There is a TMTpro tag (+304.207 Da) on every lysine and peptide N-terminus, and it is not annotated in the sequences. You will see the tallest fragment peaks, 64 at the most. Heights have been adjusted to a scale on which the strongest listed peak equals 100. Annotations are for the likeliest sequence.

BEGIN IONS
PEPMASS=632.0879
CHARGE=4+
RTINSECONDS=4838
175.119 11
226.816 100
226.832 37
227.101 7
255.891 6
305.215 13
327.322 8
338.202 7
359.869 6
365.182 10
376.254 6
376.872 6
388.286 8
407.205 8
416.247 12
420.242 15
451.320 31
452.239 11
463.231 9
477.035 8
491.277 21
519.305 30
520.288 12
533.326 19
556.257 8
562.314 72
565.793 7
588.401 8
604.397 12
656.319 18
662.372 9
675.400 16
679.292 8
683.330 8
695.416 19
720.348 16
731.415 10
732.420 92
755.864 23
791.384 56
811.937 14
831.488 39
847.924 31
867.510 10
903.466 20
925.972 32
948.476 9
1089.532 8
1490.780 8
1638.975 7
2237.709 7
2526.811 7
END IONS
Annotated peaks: 175.12 is y1 +R, 407.21 is y3 +TM, 520.29 is y4 +L, 903.47 is y8, 452.24 is y8 2+, 556.26 is y10 2+ +GE(+21.98), 656.32 is y12 2+ +SI, 720.35 is y13 2+ +Q, 755.86 is y14 2+ +A, 791.38 is y15 2+ +A, 847.92 is y16 2+ +I, 925.97 is y18 2+ +GV, 491.28 is b2 +GE, 562.31 is b3 +A, 675.40 is b4 +I, 732.42 is b5 +G, 831.49 is b6 +V, 305.22 is cleaved tag
Likeliest peptide: GEAIGVIAAQSIGEPGTQLTMR + a sodium ion in place of a proton (+21.982 Da) (site open)
Chance of being right: 0.90
Observed mass: 2524.322 Da

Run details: Proteins were proteolysed with trypsin. The peptides were measured on Orbitrap Fusion Lumos.